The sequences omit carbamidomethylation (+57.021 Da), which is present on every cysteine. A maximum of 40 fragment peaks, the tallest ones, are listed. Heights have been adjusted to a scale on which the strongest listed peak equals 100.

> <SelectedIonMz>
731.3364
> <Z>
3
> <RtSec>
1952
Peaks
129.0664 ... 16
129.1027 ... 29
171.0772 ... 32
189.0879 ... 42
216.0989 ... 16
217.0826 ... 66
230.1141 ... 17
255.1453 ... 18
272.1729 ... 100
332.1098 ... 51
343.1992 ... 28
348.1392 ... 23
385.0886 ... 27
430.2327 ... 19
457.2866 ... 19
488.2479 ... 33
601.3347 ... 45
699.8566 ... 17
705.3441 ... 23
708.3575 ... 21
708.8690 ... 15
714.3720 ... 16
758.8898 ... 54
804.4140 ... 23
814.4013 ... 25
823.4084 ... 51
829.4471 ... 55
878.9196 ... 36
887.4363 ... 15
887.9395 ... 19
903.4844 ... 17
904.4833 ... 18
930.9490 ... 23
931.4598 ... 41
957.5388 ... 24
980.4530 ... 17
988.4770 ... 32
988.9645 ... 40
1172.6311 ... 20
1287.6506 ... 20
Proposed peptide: TDDSQETQDSQKVELSEPR
Confidence: 0.99
Mods: none
Chemical formula: C87H142N26O40
Precursor mass error: -0.1 ppm
Backbone bonds with an ion: 13 of 18
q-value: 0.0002
Protein match: DNA replication licensing factor MCM3 (Mcm3, P25206)
Precursor neutral mass: 2190.987 Da
Order taken from the database: T1-D2, S10-Q11, V13-E14, S16-E17, P18-R19
Peak labels: 189.09: a2, 216.10: int(SQ), 217.08: b2, 230.11: int(TQ), 255.15: y2-17, 272.17: y2, 332.11: b3, 488.25: y4, 601.33: y5, 708.36: y12^2, 758.89: y13^2, 814.40: y14-18^2, 823.41: y14^2, 829.45: y7, 878.92: y15-17^2, 887.44: y15^2, 887.94: y15^2 M+1, 930.95: y16^2, 957.54: y8, 1172.63: y10, 1287.65: y11

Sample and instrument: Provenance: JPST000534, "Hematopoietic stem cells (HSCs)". The biological source of the sample is Mus musculus. Digested with trypsin. Instrument = Orbitrap Fusion Lumos.